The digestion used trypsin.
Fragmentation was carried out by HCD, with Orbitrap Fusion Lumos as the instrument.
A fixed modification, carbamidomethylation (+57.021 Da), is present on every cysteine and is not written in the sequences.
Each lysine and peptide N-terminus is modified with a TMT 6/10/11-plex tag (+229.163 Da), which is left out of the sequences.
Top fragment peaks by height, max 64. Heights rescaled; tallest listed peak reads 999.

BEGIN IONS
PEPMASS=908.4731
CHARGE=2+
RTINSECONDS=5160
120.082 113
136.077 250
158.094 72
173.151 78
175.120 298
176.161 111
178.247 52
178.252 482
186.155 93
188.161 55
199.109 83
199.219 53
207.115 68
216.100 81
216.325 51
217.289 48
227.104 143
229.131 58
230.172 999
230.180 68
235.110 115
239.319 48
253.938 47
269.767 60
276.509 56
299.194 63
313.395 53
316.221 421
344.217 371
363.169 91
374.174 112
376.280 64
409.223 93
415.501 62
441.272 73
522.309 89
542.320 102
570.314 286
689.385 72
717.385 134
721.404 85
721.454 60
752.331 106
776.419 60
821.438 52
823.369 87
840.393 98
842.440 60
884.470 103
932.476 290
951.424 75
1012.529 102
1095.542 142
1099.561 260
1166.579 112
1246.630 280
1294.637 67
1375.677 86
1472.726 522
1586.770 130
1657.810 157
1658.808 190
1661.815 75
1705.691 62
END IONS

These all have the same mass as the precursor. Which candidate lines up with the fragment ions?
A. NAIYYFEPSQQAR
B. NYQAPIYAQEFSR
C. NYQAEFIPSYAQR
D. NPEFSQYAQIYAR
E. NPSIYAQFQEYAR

Final answer: D, NPEFSQYAQIYAR. Compare the matched b and y ions: 3 for A, 4 for B, 3 for C, 18 for D and 6 for E.

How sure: high
Marked peaks: 120.08 F immonium, 136.08 Y immonium, 158.09 y1-NH3, 175.12 y1, 199.11 PE-CO internal, 207.12 FS-CO internal, 216.10 SQ internal, 227.10 PE internal, 229.13 y2-NH3, 230.17 intact tag, 235.11 FS internal, 316.22 a1, 344.22 b1, 363.17 FSQ internal, 374.17 PEF internal, 409.22 y3, 441.27 b2, 522.31 y4, 542.32 a3, 570.31 b3, 689.39 a4, 717.39 b4, 721.40 y6, 752.33 PEFSQY internal, 884.47 y7, 932.48 b6, 1012.53 y8, 1095.54 b7, 1099.56 y9, 1166.58 b8, 1246.63 y10, 1294.64 b9, 1375.68 y11, 1472.73 y12